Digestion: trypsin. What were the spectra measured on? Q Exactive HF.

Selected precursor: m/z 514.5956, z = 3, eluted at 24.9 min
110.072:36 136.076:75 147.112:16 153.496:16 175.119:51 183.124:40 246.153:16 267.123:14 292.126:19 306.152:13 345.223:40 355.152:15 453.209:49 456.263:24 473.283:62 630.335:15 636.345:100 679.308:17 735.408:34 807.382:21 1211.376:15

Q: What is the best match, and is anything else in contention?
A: VSHEPEQVYQVAR
Match confidence: very strong

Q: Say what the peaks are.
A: 110.072 is immonium H, 136.076 is immonium Y, 175.119 is y_1, 246.153 is y_2, 292.126 is internal YQ, 306.152 is b_3-H2O, 345.223 is y_3, 453.209 is b_4, 456.263 is y_4-NH3, 473.283 is y_4, 636.345 is y_5, 679.308 is b_6, 735.408 is y_6

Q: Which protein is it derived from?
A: Ergothioneine transporter EgtUBC (egtUBC, A0A0H2ZQB9, Streptococcus pneumoniae), residues 308 to 320.

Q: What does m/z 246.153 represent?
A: m/z 246.153 is y_2: the last 2 residues (AR), charge 1+.

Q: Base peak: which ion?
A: The peak at m/z 636.345 is the ion y_5, which here means the last 5 residues (YQVAR), charge 1+.